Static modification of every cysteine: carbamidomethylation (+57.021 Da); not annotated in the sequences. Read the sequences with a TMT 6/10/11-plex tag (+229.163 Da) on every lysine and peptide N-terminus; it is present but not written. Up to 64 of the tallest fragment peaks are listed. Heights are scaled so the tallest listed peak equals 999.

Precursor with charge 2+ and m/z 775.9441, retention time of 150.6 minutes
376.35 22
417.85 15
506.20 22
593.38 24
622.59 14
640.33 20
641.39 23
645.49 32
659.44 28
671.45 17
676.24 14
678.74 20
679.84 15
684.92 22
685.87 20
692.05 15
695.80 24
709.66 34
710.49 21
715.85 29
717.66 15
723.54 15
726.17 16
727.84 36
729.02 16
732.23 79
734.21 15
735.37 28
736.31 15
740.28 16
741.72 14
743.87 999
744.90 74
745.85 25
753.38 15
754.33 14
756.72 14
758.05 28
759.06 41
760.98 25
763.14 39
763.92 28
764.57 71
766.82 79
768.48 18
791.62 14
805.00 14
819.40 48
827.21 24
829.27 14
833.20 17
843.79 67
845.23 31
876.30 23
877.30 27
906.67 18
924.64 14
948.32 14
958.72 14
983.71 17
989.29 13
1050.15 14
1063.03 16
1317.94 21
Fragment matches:
645.49  y5
732.23  y6 +S
506.20  b2 +FE
593.38  b3 +S
819.40  b5 +LL
Best candidate: FESLLSPIM(ox)LR
Posterior probability: 90%
PTMs: oxidation on M9
Formula: C68[13C]4H120N15[15N]O19S
Theoretical neutral mass: 1549.8741 Da
Cleavages seen: 4 of 10
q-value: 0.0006
Source protein: Ion-transporting P-type ATPase (PAPYR_761, A0ABQ8UUE7)
Protein positions: 819-829
Species: Paratrimastix pyriformis
Order not fixed by the main ion series: F1-E2, P7-R11

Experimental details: Derived from Paratrimastix pyriformis. Differential centrifugation fractions (9 pellets plus cytosol); SP3 trypsin digestion; TMT10plex labelling; pooled and high-pH reversed-phase fractionated into 8 fractions; nanoLC on 50 cm EASY-Spray column, Orbitrap Fusion SPS-MS3. The sample: material: cells; tmt channels: differential centrifugation subcellular fractions (LOPIT). Digest: trypsin. Fragmentation: CID; instrument: Orbitrap Fusion. The fragment scans are low resolution (about ±0.5 m/z).